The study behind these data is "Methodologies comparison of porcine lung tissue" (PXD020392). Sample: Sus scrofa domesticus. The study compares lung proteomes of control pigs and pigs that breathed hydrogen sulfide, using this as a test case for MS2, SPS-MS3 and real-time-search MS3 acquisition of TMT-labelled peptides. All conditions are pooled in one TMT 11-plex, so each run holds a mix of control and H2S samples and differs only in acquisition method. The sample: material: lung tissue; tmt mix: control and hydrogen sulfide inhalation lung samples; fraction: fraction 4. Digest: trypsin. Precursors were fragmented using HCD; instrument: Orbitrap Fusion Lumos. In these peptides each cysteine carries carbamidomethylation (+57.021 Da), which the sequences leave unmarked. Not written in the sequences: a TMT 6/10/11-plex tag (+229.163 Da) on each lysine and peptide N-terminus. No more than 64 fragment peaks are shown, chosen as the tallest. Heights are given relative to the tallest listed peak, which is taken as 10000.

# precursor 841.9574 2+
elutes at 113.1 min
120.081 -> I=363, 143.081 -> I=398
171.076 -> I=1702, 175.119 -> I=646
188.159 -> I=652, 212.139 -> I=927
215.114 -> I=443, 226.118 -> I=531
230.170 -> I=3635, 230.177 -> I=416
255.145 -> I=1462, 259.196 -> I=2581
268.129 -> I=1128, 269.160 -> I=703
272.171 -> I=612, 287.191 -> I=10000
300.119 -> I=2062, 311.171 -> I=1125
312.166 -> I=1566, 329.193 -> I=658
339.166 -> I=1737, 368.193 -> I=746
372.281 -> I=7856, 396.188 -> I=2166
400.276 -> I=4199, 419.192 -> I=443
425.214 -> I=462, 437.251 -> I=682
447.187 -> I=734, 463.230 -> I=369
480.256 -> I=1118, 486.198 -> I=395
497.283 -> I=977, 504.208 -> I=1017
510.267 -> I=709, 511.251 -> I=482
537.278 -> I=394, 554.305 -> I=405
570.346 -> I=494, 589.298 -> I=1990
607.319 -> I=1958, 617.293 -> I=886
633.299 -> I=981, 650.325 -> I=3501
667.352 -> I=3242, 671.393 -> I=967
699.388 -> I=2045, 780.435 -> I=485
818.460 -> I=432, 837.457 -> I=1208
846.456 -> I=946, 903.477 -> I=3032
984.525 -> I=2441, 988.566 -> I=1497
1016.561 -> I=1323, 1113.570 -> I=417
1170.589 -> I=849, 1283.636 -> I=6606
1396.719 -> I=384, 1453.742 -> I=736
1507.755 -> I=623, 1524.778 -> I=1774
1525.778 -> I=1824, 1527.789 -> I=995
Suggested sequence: GIP(ox)GEFGLP(ox)GPAGPR
Match probability: 90%
Share of listed intensity explained: 80%
Peaks accounted for:
175.119 y1+
272.171 y2+
329.193 y3+
497.283 y5+
554.305 y6+
667.352 y7+
780.435 y8+
837.457 y9+
984.525 y10+
1113.570 y11+
1170.589 y12+
1283.636 y13+
1396.719 y14+
287.191 b1+
400.276 b2+
570.346 b4+
699.388 b5+
846.456 b6+
903.477 b7+
1016.561 b8+
255.145 y2-NH3+
312.166 y3-NH3+
480.256 y5-NH3+
537.278 y6-NH3+
650.325 y7-NH3+
259.196 a1+
372.281 a2+
671.393 a5+
818.460 a6+
988.566 a8+
143.081 internal P(ox)G-CO
171.076 internal P(ox)G
226.118 internal GPA
268.129 internal P(ox)GP
300.119 internal P(ox)GE
339.166 internal P(ox)GPA
396.188 internal P(ox)GPAG
447.187 internal P(ox)GEF
504.208 internal P(ox)GEFG
617.293 internal P(ox)GEFGL
120.081 immonium F
230.170 tag ion